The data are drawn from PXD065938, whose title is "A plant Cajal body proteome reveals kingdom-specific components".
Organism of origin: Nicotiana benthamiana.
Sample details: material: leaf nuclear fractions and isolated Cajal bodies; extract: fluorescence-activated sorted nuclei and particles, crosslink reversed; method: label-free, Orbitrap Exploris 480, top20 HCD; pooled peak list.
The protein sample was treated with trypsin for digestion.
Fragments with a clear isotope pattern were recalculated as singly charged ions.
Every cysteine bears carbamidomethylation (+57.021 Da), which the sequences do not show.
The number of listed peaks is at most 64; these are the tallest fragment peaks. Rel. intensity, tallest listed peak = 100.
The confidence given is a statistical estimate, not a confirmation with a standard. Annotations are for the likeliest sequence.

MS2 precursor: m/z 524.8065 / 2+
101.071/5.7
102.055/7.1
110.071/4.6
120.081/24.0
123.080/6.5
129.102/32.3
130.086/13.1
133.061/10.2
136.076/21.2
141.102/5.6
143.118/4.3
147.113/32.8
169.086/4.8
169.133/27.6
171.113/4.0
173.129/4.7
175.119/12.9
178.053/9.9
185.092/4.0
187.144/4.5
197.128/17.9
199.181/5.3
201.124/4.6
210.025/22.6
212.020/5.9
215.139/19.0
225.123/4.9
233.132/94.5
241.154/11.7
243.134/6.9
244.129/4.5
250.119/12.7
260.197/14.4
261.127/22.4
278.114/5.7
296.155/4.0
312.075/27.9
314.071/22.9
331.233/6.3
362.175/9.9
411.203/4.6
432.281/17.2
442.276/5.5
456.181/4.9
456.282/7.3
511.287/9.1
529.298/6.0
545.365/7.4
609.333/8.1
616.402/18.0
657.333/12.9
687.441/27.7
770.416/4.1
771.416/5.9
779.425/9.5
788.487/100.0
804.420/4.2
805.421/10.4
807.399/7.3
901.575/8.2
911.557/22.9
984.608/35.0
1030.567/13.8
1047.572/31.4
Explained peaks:
ion	m/z
y8	788.49
a2	233.13
y1	147.11
y1-H2O	129.10
y7	687.44
b2	261.13
int(IT)	215.14
y6	616.40
b2-CH4SO	197.13
y4	432.28
y2	260.20
y1-NH3	130.09
b3	362.18
y9	901.58
y5	545.37
y3	331.23
int(IT-CO)	187.14
int(TAA)	244.13
Putative peptide: M[Oxidation]ITAAITALK
Chance of being right: 99%
Modified residues: oxidation on M1
Formula: C46H85N11O14S
Theoretical neutral mass: 1047.5998 Da
Precursor error: -1.3 ppm
Share of listed intensity explained: 48%
Bond coverage: 9 of 9
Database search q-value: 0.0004
Observed mass: 1047.598 Da